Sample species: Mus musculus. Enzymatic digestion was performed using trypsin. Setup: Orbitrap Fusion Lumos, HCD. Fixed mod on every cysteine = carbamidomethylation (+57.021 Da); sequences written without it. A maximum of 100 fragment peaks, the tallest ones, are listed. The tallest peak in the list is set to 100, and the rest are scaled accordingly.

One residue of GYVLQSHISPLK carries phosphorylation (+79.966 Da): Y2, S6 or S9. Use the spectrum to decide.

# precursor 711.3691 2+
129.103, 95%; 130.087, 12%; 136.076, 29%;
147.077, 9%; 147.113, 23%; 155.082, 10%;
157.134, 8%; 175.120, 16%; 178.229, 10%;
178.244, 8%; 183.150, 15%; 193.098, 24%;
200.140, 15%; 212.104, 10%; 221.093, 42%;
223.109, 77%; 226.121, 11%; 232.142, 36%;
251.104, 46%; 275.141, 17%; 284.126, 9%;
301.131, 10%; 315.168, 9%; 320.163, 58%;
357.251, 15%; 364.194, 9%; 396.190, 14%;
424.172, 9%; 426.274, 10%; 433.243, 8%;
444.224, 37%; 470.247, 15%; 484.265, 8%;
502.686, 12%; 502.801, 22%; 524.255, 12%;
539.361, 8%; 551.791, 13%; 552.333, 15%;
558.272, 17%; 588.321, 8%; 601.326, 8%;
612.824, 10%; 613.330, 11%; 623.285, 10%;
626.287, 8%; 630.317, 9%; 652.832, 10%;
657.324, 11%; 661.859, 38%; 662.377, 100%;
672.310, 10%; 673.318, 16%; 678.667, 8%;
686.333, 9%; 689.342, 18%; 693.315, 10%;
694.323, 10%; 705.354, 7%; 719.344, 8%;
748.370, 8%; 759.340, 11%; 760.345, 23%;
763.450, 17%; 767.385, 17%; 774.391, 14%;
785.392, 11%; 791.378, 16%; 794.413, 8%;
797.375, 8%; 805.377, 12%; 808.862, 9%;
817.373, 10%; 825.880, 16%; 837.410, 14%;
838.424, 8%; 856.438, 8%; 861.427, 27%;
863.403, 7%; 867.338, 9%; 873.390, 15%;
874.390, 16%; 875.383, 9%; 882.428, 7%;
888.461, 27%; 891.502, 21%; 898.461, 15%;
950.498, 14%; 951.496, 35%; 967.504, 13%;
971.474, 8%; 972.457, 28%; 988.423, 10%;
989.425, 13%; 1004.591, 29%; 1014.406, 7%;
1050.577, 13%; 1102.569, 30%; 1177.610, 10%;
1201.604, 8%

Evidence: y4 at 524.255, y6 at 774.391 and b7 at 785.392. Fits S9. Does not fit S6. On the basis of b2 at 221.093, b3 at 320.163 and y9 at 1102.569, the site that fits is S9, not Y2. The modification is placed on S9, which gives GYVLQSHIS(ph)PLK.

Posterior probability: 99%
Peak identities: 129.10 [y1-18]; 130.09 [y1-17]; 136.08 [Y immonium]; 147.11 [y1]; 193.10 [a2]; 221.09 [b2]; 320.16 [b3]; 357.25 [y3]; 426.27 [y4-98]; 433.24 [b4]; 502.80 [y9-98^2+]; 524.26 [y4]; 539.36 [y5-98]; 551.79 [y9^2+]; 552.33 [y10-98^2+]; 601.33 [y10^2+]; 630.32 [b6-18]; 662.38 [precursor-98^2+]; 763.45 [y7-98]; 767.39 [b7-18]; 774.39 [y6]; 785.39 [b7]; 861.43 [y7]; 891.50 [y8-98]; 967.50 [b9-98]; 971.47 [y8-18]; 972.46 [y8-17]; 1004.59 [y9-98]; 1102.57 [y9]